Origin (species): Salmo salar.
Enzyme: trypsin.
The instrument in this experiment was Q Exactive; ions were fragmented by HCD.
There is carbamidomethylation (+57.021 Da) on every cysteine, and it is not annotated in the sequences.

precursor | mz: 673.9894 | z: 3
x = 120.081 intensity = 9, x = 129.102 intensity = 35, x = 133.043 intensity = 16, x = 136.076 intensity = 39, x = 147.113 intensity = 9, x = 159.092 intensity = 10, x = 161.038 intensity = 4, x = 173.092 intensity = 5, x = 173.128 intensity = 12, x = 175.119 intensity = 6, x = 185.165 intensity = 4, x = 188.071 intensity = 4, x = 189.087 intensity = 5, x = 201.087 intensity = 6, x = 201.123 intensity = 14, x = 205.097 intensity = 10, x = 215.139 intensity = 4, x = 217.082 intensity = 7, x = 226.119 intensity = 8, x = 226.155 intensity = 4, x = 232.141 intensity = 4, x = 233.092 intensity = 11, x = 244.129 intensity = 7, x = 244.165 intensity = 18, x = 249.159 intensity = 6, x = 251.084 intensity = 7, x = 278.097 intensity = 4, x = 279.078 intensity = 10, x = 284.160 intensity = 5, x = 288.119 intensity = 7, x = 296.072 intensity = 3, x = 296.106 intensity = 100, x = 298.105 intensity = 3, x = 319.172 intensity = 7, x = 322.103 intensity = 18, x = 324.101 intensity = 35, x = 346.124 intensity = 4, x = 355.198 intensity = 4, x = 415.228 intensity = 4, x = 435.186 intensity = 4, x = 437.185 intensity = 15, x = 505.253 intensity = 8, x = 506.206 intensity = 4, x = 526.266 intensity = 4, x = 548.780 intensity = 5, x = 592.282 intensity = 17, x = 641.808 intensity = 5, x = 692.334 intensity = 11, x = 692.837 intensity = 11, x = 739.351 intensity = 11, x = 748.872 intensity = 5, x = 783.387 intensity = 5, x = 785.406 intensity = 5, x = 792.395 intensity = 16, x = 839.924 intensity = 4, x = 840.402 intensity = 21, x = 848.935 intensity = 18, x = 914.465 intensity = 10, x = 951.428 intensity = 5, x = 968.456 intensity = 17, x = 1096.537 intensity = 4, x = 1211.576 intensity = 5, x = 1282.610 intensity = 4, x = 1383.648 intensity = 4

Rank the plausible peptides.
CYLSITADKQTFSWSGR
Conf.: confident

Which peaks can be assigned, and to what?
y1 (175.119), y2 (232.141), y3 (319.172), y4 (505.253), y5 (592.282), y6 (739.351), y7 (840.402), y8 (968.456), y9 (1096.537), y9++ (548.780), y10 (1211.576), y11 (1282.610), y11++ (641.808), y12 (1383.648), y12++ (692.334), y13++ (748.872), y14++ (792.395), y15++ (848.935), b2 (324.101), b3 (437.185), y8-NH3 (951.428), y14-H2O++ (783.387), y15-H2O++ (839.924), b4-H2O (506.206), a1 (133.043), a2 (296.106), internal TA (173.092), internal LS-CO (173.128), internal LS (201.123), internal IT (215.139), internal DK (244.129), internal TAD (288.119), F immonium (120.081), Y immonium (136.076), W immonium (159.092), y12++ isotope (692.837)